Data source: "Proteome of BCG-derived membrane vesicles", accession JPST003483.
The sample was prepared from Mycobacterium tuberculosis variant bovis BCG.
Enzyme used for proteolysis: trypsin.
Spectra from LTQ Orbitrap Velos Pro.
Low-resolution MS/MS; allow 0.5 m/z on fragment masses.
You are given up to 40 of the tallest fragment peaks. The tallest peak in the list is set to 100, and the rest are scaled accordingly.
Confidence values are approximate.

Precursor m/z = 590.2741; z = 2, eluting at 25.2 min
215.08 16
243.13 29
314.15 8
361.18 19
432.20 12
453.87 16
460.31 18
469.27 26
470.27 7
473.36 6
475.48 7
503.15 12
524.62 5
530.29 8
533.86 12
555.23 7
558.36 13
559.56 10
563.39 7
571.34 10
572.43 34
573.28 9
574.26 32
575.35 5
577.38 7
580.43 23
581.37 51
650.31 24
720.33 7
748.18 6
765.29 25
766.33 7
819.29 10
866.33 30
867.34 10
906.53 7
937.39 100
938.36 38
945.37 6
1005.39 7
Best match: IEATDM[Oxidation]AAWR
ID confidence: firm
Formula: C50H78N14O17S; Monoisotopic mass: 1178.5390 Da; Precursor error: -4.5 ppm; Bond coverage: 9 of 9; Protein match: Iron-dependent extradiol dioxygenase (hsaC, P9WNW7); Protein positions: 11-20; Observed mass: 1178.534 Da
Identified fragments: 361.18 = y2, 432.20 = y3, 503.15 = y4, 650.31 = y5, 765.29 = y6, 866.33 = y7, 937.39 = y8, 469.27 = y8(2+), 533.86 = y9(2+), 243.13 = b2, 314.15 = b3, 530.29 = b5, 819.29 = b8, 1005.39 = b9, 460.31 = y8-H2O(2+), 215.08 = a2, 720.33 = a7, 581.37 = parent-H2O(2+), 766.33 = y6+i, 867.34 = y7+i, 938.36 = y8+i